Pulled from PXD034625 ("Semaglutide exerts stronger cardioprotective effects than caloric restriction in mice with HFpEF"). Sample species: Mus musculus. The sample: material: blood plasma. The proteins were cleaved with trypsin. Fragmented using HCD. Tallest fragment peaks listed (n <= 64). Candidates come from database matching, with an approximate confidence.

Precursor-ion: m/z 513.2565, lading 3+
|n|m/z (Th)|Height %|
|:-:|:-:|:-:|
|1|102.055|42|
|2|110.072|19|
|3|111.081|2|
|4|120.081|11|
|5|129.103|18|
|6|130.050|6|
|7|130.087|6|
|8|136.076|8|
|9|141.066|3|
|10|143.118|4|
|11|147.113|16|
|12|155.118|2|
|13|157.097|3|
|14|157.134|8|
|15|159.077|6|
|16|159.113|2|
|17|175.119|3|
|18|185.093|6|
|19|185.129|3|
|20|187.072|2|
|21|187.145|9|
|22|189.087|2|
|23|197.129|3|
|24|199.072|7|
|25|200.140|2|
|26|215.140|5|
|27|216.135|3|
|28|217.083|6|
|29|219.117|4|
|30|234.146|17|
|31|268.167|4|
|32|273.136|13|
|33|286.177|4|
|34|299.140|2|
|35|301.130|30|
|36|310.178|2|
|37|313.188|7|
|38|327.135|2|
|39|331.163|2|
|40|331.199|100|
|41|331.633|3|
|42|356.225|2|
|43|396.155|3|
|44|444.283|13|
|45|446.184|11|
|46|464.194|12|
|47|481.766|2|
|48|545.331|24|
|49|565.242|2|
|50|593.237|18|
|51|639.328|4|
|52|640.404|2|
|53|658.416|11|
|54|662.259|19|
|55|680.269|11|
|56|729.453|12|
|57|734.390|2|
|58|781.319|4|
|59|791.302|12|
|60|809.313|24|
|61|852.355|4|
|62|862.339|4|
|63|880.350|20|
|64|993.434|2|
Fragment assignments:
147.11	y1 +K
234.15	y2 +S
331.20	y3 +P
444.28	y4 +I
545.33	y5 +T
658.42	y6 +L
729.45	y7 +A
301.13	b2 +HY
464.19	b3 +Y
593.24	b4 +E
680.27	b5 +S
809.31	b6 +E
880.35	b7 +A
993.43	b8 +L
129.10	y1-H2O
130.09	y1-NH3
216.14	y2-H2O
313.19	y3-H2O
157.10	y3-H2O(2+)
640.40	y6-H2O
356.23	y7-H2O(2+)
446.18	b3-H2O
662.26	b5-H2O
331.63	b5-H2O(2+)
791.30	b6-H2O
396.16	b6-H2O(2+)
862.34	b7-H2O
273.14	a2
565.24	a4
781.32	a6
852.36	a7
157.13	int(AL-CO)
185.09	int(PS)
185.13	int(AL)
187.15	int(LT-CO)
189.09	int(ES-CO)
197.13	int(LT-H2O)
199.07	int(ES-H2O)
215.14	int(LT)
217.08	int(ES)
268.17	int(ALT-H2O)
286.18	int(ALT)
299.14	int(YY-CO)
327.14	int(YY)
102.06	immonium E
110.07	immonium H
136.08	immonium Y
Assignment: HYYESEALTIPSK
Assignment confidence: 99%
Precursor error: +1.1 ppm
Share of listed intensity explained: 90%
Bond coverage: 11 of 12
Observed mass: 1536.748 Da